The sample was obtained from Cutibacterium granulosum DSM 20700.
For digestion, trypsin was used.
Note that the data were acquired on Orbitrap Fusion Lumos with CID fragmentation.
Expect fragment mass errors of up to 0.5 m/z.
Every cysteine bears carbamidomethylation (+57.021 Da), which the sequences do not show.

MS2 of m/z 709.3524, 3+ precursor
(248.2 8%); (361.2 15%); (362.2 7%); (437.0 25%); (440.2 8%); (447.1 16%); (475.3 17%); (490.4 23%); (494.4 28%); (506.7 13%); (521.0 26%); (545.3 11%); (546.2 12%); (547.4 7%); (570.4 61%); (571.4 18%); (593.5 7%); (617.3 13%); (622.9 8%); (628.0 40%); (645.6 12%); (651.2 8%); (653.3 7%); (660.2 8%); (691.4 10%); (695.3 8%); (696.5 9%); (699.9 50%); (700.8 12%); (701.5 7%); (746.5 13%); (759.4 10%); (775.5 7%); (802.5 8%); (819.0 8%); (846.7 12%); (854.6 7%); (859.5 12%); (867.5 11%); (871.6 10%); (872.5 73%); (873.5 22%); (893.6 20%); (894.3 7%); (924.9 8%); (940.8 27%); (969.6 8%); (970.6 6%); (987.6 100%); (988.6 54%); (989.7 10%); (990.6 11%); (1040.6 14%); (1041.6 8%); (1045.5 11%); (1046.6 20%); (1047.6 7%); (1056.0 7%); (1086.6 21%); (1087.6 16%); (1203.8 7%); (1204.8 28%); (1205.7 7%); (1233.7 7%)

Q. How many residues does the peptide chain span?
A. The peptide has 19 residues.

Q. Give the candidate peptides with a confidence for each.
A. GRFVCAMAFVDPDGIEITK
Match confidence: firm, 99%

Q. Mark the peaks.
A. y9+ (987.6) | y8+ (872.5) | b10++ (570.4) | y9+ isotope (988.6) | b11++ (628.0) | y9++ (494.4) | b9++ (521.0) | y8++ (437.0) | y4+ (490.4) | y8+ isotope (873.5) | y10+ (1086.6) | b8+ (893.6) | y10+ isotope (1087.6) | b3+ or y3+ (361.2) | b9+ (1040.6) | y11++ (617.3) | b18++ (990.6) | b6+ (691.4) | b9+ isotope (1041.6) | b15++ (819.0) | y2+ (248.2) | y7+ (775.5) | y11+ (1233.7) | y8-H2O+ (854.6)

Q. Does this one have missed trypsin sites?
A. Count: 1. Location: after R2.